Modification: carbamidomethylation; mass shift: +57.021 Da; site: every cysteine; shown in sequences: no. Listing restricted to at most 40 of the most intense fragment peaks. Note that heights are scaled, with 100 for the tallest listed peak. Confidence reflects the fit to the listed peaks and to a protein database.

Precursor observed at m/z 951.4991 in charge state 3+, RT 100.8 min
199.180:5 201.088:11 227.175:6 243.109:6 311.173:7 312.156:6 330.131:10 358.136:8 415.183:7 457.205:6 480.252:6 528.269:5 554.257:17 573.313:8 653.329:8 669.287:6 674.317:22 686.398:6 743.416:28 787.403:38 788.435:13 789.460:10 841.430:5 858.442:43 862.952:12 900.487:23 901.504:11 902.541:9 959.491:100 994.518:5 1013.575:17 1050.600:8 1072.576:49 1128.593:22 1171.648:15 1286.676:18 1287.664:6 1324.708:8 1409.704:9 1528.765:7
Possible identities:
1. MKDDAIIILDPVNQDVITDGLNNGIR [confident]
PTMs: none
Formula: C122H206N34O42S
Calculated monoisotopic mass: 2851.4750 Da
Mass error: +0.2 ppm
Bonds covered: 14 of 25
Species: Escherichia coli
Residues whose order the peaks leave open: M1-I6, P11-V12, N13-Q14, N22-R26
Assignments: 573.313 is y5, 686.398 is y6, 743.416 is y7, 858.442 is y8, 959.491 is y9, 480.252 is y9 2+, 1072.576 is y10, 1171.648 is y11, 1286.676 is y12, 1528.765 is y14, 862.952 is y16 2+, 674.317 is b6, 787.403 is b7, 900.487 is b8, 1013.575 is b9, 1128.593 is b10, 1324.708 is b12, 841.430 is b15 2+, 199.180 is int. II-CO, 227.175 is int. II, 243.109 is int. NQ, 311.173 is int. PVN, 312.156 is int. DPV, 358.136 is int. NQD, 415.183 is int. DDAI, 457.205 is int. VNQD, 554.257 is int. PVNQD, 653.329 is int. PVNQDV

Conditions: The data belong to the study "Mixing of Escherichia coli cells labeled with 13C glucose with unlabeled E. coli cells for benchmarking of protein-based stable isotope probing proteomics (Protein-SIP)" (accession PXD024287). The sample was taken from Escherichia coli. Benchmark for protein-based stable isotope probing (Protein-SIP) algorithms. Escherichia coli was grown to near-complete labeling on M9 glucose in which 1% or 10% of the glucose was single-carbon (13C2) or fully labeled (13C1-6) 13C glucose, in triplicate cultures. Labeled cells were then mixed with unlabeled cells at fixed ratios (50% to 99% unlabeled) to test quantification of partial labeling. Conditions of this sample: strain: K-12; material: cell pellet; medium: M9 minimal medium with glucose. Peptides were produced with trypsin as the protease. Measured on Q Exactive Plus (HCD).